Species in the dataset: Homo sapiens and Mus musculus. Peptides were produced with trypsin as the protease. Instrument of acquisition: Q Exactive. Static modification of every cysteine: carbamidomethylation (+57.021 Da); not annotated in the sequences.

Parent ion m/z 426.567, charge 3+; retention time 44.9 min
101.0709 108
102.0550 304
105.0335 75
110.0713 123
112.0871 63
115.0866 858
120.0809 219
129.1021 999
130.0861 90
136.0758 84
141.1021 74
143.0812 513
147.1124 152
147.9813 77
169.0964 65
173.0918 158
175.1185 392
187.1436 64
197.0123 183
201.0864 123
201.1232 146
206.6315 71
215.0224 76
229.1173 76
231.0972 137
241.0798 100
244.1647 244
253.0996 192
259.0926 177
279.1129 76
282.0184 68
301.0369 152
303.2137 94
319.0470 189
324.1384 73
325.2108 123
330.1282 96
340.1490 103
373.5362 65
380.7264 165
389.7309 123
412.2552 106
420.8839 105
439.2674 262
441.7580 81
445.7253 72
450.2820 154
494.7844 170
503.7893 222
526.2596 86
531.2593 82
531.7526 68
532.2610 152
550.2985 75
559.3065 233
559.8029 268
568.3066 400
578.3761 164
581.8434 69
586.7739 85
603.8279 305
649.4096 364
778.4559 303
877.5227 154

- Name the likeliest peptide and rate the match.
  AAEEVEAKFKR
Assignment confidence: secure, 99%

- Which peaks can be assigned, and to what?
  102.0550 → immonium E
112.0871 → immonium R-NH3
115.0866 → a2
120.0809 → immonium F
143.0812 → b2
173.0918 → internal AE-CO
175.1185 → y1
201.0864 → internal AE
201.1232 → internal EV-CO
229.1173 → internal EV
231.0972 → internal EE-CO
241.0798 → internal EE-H2O
259.0926 → internal EE
303.2137 → y2
325.2108 → y5²⁺
330.1282 → internal AEE
380.7264 → y6-H2O²⁺
389.7309 → y6²⁺
439.2674 → y7²⁺
450.2820 → y3
494.7844 → y8-H2O²⁺
503.7893 → y8²⁺
559.3065 → y9-H2O²⁺
559.8029 → y9-H2O²⁺+i
568.3066 → y9²⁺
578.3761 → y4
603.8279 → y10²⁺
649.4096 → y5
778.4559 → y6
877.5227 → y7

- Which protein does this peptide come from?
  MICOS complex subunit MIC19 (CHCHD3, Q9NX63, Homo sapiens), residues 166 to 176 (not unique: other genes encoding it, 1).